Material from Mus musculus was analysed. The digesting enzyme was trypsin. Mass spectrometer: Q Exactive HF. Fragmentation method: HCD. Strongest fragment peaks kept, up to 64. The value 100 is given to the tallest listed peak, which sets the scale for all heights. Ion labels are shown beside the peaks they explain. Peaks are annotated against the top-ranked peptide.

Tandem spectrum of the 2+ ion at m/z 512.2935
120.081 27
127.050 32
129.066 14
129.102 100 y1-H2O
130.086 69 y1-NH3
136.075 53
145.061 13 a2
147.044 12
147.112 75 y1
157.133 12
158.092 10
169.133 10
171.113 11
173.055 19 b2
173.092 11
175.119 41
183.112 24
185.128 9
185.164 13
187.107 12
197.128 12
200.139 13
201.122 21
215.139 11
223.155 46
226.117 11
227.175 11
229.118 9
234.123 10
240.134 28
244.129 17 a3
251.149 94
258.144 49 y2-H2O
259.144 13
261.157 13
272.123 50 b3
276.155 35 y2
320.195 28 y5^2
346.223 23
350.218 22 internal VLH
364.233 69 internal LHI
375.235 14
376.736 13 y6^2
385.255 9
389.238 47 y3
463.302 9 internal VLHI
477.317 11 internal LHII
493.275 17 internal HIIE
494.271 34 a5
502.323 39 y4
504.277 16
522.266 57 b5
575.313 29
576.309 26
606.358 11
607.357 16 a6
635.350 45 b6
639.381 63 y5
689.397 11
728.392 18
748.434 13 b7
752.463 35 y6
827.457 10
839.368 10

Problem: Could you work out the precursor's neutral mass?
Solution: 1022.572 Da, found by subtracting 1.00728 from the m/z and multiplying the difference by 2.

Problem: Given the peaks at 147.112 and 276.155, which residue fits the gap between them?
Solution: They sit 129.043 apart, and that matches glutamate (E) (residue mass 129.043).

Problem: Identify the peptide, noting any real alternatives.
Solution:
1. GDVLHIIEK (prob. 99%)

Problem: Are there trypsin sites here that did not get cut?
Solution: It has none.

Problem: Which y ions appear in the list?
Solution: y1, y2, y3, y4, y5 and y6.

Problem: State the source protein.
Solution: Nephrocystin-1 (Nphp1, Q9QY53), residues 179 to 187.